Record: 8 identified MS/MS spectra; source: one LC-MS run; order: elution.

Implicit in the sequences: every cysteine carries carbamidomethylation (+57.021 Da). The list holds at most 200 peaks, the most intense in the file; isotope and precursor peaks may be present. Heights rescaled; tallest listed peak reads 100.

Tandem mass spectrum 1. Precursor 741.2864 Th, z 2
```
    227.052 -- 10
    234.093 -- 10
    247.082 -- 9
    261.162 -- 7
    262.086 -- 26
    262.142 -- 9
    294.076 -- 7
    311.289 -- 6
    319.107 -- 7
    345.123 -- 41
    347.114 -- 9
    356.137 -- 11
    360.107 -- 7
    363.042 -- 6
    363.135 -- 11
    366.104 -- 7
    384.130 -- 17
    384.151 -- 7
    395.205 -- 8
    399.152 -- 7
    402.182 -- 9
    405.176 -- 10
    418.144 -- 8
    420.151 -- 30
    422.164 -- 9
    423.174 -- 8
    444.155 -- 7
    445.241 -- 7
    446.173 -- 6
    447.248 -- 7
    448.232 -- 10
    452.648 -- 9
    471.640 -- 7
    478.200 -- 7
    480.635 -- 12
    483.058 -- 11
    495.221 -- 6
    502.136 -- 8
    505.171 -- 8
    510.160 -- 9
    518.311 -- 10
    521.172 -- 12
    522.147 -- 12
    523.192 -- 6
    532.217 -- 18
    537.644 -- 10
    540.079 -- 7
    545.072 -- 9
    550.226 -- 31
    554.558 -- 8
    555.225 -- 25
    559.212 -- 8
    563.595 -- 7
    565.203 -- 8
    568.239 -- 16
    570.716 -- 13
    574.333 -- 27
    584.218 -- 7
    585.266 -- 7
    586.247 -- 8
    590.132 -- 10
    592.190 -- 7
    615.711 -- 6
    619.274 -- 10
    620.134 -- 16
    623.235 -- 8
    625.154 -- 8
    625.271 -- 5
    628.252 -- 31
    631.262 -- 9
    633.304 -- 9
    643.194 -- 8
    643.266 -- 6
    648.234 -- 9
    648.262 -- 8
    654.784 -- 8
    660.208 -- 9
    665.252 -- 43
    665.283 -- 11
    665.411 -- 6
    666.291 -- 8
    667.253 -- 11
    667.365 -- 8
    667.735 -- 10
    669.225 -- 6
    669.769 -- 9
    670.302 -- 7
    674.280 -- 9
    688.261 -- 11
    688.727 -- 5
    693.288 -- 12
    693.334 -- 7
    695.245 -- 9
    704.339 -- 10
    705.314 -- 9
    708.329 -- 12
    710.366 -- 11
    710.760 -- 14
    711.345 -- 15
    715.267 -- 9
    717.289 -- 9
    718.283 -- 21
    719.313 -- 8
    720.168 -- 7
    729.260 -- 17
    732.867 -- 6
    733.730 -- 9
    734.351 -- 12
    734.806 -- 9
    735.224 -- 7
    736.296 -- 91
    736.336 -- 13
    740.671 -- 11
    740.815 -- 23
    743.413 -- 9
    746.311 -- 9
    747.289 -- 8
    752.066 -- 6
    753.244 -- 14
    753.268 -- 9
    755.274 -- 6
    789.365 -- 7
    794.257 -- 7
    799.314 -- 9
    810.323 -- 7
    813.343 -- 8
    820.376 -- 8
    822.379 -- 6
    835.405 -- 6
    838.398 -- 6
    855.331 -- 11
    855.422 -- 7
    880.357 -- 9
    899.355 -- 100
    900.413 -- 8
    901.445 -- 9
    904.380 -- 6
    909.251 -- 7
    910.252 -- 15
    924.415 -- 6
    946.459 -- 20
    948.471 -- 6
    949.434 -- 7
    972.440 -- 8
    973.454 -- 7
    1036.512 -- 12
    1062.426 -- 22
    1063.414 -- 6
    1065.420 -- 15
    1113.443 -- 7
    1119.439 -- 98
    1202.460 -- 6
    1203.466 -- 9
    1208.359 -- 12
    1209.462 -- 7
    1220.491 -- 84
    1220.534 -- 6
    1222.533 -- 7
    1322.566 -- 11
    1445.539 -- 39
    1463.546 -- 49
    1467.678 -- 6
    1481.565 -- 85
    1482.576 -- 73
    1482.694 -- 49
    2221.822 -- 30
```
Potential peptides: {"CTTGYYADQCDK": "99%"}
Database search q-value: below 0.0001
Ions assigned: 262.142 (y2+ +DK); 422.164 (y3+ +C); 550.226 (y4+ +Q); 665.252 (y5+ +D); 736.296 (y6+ +A); 899.355 (y7+ +Y); 1062.426 (y8+ +Y); 1119.439 (y9+ +G); 1220.491 (y10+ +T); 262.086 (b2+ +CT); 363.135 (b3+ +T); 420.151 (b4+ +G); 532.217 (y4-H2O+); 648.234 (y5-NH3+); 718.283 (y6-H2O+); 523.192 (y8-NH3++); 1202.460 (y10-H2O+); 1203.466 (y10-NH3+); 345.123 (b3-H2O+); 565.203 (b5-H2O+); 799.314 (b7-H2O+); 234.093 (a2+); 1481.565 (p+); 1482.576 (p+ iso1)

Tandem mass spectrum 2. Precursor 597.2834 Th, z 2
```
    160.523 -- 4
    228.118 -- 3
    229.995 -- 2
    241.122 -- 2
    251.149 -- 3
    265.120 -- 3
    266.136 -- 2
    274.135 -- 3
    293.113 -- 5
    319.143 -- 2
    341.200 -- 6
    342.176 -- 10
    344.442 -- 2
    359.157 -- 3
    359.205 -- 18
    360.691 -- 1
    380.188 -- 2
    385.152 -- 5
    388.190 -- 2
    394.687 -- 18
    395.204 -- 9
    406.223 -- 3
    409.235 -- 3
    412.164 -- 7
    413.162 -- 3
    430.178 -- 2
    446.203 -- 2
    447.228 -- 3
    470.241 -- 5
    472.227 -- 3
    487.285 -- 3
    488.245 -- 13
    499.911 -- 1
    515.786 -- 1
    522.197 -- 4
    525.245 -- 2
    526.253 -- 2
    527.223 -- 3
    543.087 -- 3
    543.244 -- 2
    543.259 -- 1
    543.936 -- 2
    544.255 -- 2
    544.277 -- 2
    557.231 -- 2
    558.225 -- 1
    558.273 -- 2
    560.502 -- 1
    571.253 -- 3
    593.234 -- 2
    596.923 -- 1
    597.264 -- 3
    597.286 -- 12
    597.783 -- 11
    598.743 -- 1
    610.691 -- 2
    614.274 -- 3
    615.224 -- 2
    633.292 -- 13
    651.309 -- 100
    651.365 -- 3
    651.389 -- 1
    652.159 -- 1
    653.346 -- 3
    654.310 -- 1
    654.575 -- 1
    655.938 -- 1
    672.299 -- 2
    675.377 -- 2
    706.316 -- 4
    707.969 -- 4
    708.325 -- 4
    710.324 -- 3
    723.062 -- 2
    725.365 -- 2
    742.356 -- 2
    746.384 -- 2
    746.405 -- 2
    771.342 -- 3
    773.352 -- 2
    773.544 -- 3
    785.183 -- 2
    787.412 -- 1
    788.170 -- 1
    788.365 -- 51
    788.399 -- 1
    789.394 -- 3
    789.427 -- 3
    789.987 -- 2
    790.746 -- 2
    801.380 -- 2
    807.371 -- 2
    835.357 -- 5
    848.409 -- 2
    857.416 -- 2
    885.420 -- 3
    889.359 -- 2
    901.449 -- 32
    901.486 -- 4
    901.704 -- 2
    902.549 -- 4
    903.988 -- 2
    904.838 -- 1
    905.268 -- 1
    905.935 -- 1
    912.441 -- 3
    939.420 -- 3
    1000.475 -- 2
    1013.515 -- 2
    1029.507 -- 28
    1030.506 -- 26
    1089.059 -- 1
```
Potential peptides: {"YELHYEPSR": "99%"}
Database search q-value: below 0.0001
Ions assigned: 359.205 (y3+ +PSR); 488.245 (y4+ +E); 651.309 (y5+ +Y); 788.365 (y6+ +H); 394.687 (y6++); 901.449 (y7+ +L); 293.113 (b2+ +YE); 543.259 (b4+ +LH); 706.316 (b5+ +Y); 835.357 (b6+ +E); 342.176 (y3-NH3+); 633.292 (y5-H2O+); 771.342 (y6-NH3+); 388.190 (b3-H2O+); 525.245 (b4-H2O+); 265.120 (a2+); 807.371 (a6+); 251.149 (int. LH); 527.223 (int. HYEP)

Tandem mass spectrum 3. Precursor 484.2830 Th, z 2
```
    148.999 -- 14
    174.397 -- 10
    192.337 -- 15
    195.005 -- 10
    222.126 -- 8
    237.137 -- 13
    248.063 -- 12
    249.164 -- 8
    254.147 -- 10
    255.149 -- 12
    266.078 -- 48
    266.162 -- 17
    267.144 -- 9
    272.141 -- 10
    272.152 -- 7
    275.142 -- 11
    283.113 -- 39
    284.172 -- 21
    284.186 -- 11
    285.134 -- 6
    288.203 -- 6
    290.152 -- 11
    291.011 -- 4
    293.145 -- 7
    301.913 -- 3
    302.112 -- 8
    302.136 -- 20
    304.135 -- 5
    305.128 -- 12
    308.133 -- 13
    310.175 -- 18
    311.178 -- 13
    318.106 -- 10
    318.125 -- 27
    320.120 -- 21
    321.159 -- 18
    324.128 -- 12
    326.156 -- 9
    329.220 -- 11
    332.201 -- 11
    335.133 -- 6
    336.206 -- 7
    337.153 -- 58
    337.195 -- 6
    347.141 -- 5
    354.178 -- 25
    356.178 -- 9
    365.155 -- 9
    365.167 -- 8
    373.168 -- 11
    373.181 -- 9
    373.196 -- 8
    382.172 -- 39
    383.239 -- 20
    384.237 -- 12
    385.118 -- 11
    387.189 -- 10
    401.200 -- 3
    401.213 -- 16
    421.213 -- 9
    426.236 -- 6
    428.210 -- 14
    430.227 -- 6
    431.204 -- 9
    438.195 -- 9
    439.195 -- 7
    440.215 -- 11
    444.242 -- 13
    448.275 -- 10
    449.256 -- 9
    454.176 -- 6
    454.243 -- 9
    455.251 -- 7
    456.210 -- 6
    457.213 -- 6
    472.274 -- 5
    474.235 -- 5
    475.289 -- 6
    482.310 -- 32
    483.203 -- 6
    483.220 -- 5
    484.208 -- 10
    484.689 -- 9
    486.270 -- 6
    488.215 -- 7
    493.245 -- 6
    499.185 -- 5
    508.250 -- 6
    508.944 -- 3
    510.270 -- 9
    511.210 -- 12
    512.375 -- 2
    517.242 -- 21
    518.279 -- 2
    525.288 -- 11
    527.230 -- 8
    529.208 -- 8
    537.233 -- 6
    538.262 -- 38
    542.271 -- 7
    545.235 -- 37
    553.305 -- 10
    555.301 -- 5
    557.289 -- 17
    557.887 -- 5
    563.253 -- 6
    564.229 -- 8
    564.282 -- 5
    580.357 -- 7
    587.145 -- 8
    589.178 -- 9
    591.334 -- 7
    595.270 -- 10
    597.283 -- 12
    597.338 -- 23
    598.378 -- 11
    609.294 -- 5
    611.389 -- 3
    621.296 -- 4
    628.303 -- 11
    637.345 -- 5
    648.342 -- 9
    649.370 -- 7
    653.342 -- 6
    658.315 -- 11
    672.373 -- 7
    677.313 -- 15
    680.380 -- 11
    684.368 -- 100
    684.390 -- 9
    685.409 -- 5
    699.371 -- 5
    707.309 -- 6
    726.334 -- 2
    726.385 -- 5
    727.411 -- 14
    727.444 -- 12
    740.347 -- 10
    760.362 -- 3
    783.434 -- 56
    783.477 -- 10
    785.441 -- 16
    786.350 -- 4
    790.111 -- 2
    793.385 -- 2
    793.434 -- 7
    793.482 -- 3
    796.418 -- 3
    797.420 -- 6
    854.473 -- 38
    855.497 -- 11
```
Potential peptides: {"LAVSDVVHK": "99%"}
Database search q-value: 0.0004
Ions assigned: 284.172 (y2+ +HK); 383.239 (y3+ +V); 482.310 (y4+ +V); 597.338 (y5+ +D); 684.368 (y6+ +S); 783.434 (y7+ +V); 854.473 (y8+ +A); 684.390 (b7+); 266.162 (y2-H2O+); 267.144 (y2-NH3+); 302.136 (int. VSD); 401.200 (int. VSDV)

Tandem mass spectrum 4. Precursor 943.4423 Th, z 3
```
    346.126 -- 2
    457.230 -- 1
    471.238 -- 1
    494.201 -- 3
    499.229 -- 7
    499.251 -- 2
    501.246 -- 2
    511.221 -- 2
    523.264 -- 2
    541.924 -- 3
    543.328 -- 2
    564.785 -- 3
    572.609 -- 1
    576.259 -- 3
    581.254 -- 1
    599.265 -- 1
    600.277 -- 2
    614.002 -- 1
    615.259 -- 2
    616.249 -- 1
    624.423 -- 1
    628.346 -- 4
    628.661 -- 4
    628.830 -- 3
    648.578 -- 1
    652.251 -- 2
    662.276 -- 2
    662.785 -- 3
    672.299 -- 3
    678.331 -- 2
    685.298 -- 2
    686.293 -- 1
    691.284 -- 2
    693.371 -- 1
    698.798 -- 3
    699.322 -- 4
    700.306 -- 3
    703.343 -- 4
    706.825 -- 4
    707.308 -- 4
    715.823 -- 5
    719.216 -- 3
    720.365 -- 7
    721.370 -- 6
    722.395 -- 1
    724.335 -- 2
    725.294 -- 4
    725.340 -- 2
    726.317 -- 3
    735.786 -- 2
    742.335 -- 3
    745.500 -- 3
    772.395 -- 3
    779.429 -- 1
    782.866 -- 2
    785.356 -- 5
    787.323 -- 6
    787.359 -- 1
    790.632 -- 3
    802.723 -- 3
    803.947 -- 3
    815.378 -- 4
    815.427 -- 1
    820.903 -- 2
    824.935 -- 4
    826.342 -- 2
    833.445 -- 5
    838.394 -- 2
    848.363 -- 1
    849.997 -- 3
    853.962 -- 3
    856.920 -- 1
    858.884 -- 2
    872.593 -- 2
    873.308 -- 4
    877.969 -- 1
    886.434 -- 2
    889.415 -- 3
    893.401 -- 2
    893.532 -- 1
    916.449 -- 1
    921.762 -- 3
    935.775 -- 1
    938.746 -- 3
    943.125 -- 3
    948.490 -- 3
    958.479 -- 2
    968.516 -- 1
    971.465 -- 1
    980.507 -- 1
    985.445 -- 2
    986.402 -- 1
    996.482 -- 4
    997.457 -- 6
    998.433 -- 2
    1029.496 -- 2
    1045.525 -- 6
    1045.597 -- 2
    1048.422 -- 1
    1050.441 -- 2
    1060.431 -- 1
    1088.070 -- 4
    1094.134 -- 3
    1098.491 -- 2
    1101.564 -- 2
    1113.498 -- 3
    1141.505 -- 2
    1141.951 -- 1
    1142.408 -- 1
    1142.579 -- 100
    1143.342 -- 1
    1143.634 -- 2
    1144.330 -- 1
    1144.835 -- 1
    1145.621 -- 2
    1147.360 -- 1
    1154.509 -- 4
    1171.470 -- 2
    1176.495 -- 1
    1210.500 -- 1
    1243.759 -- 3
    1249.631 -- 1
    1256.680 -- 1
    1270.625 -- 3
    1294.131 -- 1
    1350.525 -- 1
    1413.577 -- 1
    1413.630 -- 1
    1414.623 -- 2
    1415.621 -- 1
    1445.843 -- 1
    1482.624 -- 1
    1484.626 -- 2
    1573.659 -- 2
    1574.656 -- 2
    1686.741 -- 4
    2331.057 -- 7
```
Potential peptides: {"WSPQPQCIDETACIPPDIPNAQYK": "90%"}
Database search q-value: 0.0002
Ions assigned: 720.365 (y6+); 833.445 (y7+ +I); 948.490 (y8+ +D); 1045.525 (y9+ +P); 523.264 (y9++); 1142.579 (y10+ +P); 628.346 (y11++ +I); 499.229 (b4+); 724.335 (b6+ +PQ); 997.457 (b8+ +CI); 1413.630 (b12+); 1573.659 (b13+ +C); 1686.741 (b14+ +I); 703.343 (y6-NH3+); 707.308 (b6-NH3+); 471.238 (a4+); 346.126 (int. DET); 721.370 (y6+ iso1); 725.340 (b6+ iso1); 1574.656 (b13+ iso1)

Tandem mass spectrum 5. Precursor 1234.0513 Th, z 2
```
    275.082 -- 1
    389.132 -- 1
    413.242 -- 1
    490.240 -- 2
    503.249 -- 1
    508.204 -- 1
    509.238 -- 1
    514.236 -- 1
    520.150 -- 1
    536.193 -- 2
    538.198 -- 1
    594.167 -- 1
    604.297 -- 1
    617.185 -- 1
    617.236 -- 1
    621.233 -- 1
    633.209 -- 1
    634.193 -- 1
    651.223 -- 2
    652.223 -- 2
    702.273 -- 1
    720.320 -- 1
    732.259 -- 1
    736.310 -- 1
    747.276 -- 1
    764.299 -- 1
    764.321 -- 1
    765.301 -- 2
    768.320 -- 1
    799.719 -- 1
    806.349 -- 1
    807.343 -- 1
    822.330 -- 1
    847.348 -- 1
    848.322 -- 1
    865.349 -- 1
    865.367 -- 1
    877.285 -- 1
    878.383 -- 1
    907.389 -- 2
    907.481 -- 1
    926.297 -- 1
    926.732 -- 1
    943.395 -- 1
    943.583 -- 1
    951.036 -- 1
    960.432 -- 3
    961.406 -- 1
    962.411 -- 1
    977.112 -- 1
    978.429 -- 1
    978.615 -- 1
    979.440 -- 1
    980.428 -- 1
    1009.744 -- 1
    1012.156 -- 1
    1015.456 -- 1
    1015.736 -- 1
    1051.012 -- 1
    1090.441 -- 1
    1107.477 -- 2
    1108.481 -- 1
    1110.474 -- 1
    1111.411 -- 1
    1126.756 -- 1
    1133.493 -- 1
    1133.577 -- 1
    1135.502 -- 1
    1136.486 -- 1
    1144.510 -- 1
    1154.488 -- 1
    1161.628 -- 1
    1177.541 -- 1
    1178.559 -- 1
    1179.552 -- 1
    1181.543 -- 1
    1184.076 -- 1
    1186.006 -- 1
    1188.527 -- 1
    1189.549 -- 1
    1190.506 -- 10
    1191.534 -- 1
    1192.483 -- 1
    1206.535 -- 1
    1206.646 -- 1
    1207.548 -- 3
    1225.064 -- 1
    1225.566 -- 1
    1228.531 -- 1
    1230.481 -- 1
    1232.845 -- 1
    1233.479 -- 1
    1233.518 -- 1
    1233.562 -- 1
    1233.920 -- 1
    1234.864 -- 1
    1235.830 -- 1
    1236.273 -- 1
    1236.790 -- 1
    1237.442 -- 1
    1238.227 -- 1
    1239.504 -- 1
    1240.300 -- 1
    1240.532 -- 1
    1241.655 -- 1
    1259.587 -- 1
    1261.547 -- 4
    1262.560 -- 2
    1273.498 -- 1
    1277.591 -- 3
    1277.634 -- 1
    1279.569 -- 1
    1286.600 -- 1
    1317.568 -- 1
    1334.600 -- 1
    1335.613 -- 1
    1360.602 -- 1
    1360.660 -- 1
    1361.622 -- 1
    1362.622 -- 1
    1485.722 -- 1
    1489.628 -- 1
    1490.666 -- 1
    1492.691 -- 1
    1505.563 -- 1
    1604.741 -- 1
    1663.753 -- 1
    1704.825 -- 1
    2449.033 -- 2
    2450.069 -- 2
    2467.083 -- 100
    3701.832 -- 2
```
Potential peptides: {"NCNFDITIEVAGPETSDNPSMR": "90%"}
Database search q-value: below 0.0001
Ions assigned: 490.240 (y4+); 604.297 (y5+ +N); 806.349 (y7+ +SD); 907.389 (y8+ +T); 1133.493 (y10+ +PE); 1190.506 (y11+ +G); 1261.547 (y12+ +A); 1360.602 (y13+ +V); 275.082 (b2+ +NC); 536.193 (b4+ +NF); 651.223 (b5+ +D); 764.299 (b6+ +I); 865.349 (b7+ +T); 978.429 (b8+ +I); 1107.477 (b9+ +E); 1206.535 (b10+ +V); 1277.591 (b11+ +A); 1334.600 (b12+ +G); 633.209 (b5-H2O+); 634.193 (b5-NH3+); 747.276 (b6-NH3+); 847.348 (b7-H2O+); 848.322 (b7-NH3+); 960.432 (b8-H2O+); 961.406 (b8-NH3+); 1090.441 (b9-NH3+); 1188.527 (b10-H2O+); 1259.587 (b11-H2O+); 1317.568 (b12-NH3+); 736.310 (a6+); 1225.064 (p-H2O++); 2467.083 (p+); 413.242 (int. IEVA); 962.411 (b8-NH3+ iso1); 979.440 (b8+ iso1); 1108.481 (b9+ iso1); 1225.566 (p-H2O++ iso1); 1262.560 (y12+ iso1); 1335.613 (b12+ iso1)

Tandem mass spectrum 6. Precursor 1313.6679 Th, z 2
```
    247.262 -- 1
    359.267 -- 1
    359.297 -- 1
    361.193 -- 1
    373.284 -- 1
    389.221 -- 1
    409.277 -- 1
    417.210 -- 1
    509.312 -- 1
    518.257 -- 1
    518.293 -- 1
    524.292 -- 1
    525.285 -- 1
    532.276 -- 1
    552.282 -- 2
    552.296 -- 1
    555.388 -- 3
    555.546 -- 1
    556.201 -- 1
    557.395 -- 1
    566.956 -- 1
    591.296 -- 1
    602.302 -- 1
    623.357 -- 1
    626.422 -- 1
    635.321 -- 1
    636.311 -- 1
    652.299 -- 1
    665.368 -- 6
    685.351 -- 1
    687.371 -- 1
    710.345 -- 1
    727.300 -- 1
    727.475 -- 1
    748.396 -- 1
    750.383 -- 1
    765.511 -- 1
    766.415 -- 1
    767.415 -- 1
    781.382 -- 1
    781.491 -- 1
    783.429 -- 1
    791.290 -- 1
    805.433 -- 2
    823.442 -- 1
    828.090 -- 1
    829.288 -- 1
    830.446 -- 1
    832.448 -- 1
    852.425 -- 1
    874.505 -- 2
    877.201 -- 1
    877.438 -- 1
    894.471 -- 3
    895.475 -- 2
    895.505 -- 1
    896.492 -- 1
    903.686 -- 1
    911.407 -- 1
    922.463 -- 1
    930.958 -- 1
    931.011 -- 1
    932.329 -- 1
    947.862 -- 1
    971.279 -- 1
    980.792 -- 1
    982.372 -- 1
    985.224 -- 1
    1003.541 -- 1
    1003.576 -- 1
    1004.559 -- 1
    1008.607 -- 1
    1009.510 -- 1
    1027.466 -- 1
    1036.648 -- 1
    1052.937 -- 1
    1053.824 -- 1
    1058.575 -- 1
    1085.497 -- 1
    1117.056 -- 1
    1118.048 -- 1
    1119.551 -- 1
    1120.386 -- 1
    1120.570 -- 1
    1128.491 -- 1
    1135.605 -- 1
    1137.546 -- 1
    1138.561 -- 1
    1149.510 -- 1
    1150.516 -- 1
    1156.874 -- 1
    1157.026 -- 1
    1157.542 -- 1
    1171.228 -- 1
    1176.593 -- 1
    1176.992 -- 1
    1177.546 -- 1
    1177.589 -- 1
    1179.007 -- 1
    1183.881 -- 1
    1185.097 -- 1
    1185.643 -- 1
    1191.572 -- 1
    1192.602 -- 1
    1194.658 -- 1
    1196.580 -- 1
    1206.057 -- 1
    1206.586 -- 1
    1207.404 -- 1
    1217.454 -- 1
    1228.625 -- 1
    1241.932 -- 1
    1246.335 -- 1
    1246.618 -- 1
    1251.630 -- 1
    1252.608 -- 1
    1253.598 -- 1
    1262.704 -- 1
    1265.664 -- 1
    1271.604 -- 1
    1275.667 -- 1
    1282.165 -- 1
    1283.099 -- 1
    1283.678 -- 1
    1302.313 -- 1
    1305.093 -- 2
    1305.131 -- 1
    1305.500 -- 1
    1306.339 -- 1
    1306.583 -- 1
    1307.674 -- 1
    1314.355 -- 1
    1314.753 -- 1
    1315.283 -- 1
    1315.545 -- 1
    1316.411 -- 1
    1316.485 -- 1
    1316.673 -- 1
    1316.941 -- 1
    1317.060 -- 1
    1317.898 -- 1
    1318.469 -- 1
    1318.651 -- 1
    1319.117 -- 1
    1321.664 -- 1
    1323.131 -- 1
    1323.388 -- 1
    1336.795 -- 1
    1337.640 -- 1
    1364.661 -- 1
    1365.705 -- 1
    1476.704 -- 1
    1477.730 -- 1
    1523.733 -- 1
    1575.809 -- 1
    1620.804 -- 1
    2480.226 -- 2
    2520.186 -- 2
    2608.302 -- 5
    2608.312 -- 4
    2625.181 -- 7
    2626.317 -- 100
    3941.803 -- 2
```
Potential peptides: {"LFQYITGANEGGIQMEM(ox)TAPVLVK": "85%", "LFQYITGANEGGIQM(ox)EMTAPVLVK": "5%"}
The site of the modification is ambiguous.
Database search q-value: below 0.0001
Ions assigned (top candidate): 359.267 (y3+ +LVK); 555.388 (y5+ +PV); 626.422 (y6+ +A); 727.475 (y7+ +T); 874.505 (y8+ +M(ox)); 1003.541 (y9+ +E); 930.958 (y18++); 389.221 (b3+ +LFQ); 552.282 (b4+ +Y); 665.368 (b5+ +I); 766.415 (b6+ +T); 823.442 (b7+ +G); 894.471 (b8+ +A); 2480.226 (b23+); 922.463 (y18-NH3++); 748.396 (b6-H2O+); 805.433 (b7-H2O+); 877.438 (b8-NH3+); 1177.546 (b11-NH3+); 524.292 (a4+); 2626.317 (p+); 895.475 (b8+ iso1)

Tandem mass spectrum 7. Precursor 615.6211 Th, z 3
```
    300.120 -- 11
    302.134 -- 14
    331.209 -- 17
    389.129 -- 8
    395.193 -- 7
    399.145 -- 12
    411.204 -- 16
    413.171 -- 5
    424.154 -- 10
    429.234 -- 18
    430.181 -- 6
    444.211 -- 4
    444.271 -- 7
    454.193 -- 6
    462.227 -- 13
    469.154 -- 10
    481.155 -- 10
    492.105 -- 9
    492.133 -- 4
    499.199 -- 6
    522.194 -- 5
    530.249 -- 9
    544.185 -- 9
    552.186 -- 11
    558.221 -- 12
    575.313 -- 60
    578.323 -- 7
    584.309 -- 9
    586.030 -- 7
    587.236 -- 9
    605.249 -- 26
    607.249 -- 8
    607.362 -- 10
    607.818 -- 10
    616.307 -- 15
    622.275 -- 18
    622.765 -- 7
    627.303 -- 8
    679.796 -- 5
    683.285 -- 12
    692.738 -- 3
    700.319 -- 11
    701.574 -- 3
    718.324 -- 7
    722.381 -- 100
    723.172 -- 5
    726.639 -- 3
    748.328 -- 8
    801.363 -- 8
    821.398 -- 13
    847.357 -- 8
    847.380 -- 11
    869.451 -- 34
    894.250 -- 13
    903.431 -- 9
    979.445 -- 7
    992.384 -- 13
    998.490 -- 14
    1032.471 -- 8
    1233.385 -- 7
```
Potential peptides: {"TASTEDIEEFFLDTAR": "90%"}
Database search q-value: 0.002
Ions assigned: 462.227 (y4+); 575.313 (y5+ +L); 722.381 (y6+ +F); 869.451 (y7+ +F); 998.490 (y8+ +E); 718.324 (b7+); 847.357 (b8+ +E); 587.236 (b6-H2O+); 700.319 (b7-H2O+)

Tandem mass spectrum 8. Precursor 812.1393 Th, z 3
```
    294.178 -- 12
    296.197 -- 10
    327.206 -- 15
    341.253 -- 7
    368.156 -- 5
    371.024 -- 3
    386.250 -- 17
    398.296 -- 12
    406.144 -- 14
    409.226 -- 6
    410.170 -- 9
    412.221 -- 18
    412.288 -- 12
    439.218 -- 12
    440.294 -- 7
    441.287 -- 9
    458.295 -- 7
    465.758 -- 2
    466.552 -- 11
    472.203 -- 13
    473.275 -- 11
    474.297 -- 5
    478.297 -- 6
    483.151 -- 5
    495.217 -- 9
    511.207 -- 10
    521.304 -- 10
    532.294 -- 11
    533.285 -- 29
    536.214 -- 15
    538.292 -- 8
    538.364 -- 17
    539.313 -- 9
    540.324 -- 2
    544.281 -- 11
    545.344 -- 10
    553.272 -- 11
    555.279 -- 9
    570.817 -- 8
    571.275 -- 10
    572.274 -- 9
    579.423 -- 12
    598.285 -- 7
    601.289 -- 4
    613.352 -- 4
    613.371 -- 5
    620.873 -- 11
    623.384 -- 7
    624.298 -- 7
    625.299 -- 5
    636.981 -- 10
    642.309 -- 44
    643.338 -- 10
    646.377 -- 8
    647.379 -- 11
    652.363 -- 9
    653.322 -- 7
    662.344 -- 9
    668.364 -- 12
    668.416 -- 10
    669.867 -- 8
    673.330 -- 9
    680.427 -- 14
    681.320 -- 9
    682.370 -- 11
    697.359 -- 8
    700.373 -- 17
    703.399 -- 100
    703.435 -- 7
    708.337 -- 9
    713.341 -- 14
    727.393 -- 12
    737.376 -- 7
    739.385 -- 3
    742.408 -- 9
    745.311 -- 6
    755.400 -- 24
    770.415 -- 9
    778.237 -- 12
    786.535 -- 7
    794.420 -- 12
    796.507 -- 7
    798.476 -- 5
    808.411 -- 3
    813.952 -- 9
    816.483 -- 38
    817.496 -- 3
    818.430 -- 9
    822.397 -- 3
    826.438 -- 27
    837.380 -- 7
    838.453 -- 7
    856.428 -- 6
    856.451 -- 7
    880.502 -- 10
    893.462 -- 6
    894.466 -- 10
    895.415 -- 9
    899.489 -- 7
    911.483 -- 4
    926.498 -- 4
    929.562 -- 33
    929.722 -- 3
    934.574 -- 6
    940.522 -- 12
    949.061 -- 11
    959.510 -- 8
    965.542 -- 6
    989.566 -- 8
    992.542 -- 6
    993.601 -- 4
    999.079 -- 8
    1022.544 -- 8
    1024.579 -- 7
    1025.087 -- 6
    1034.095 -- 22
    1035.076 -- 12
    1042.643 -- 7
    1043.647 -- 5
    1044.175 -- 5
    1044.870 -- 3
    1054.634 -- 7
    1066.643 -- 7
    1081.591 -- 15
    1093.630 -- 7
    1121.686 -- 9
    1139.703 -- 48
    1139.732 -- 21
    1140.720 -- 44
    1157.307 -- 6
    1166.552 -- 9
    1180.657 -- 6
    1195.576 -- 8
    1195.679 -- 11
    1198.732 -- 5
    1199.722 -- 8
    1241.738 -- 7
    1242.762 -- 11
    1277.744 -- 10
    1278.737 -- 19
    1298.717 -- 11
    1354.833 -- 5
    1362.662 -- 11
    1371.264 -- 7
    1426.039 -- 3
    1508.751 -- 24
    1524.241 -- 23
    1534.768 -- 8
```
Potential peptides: {"GVVLAPDGTTVALTPLLLGIESGLK": "90%"}
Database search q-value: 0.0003
Ions assigned: 533.285 (y5+); 646.377 (y6+ +I); 703.399 (y7+ +G); 816.483 (y8+ +L); 929.562 (y9+ +L); 1042.643 (y10+ +L); 1139.703 (y11+ +P); 620.873 (y12++ +T); 440.294 (b5+); 652.363 (b7+ +PD); 911.483 (b10+ +GTT); 1081.591 (b12+ +VA); 798.476 (y8-H2O+); 1121.686 (y11-H2O+); 668.416 (y13-H2O++); 940.522 (y19-H2O++); 989.566 (y20-NH3++); 1024.579 (y21-H2O++); 893.462 (b10-H2O+); 992.542 (b11-H2O+); 472.203 (int. PDGTT); 571.275 (int. PDGTTV); 1025.087 (y21-H2O++ iso1); 1043.647 (y10+ iso1)

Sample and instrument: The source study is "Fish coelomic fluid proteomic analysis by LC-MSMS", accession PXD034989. The study characterises the proteome of rainbow trout coelomic fluid and looks for proteins that explain why salmonid eggs stay viable after ovulation. Coelomic fluid from three salmonid species was compared with ovarian fluid from non-salmonid fishes. Rainbow trout coelomic fluid was also fractionated by gel filtration and anion exchange, and the fractions that preserved egg viability were analysed. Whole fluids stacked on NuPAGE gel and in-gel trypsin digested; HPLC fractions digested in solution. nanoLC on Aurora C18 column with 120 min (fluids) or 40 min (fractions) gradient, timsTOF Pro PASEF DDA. Protein cleavage by trypsin. The instrument in this experiment was timsTOF Pro.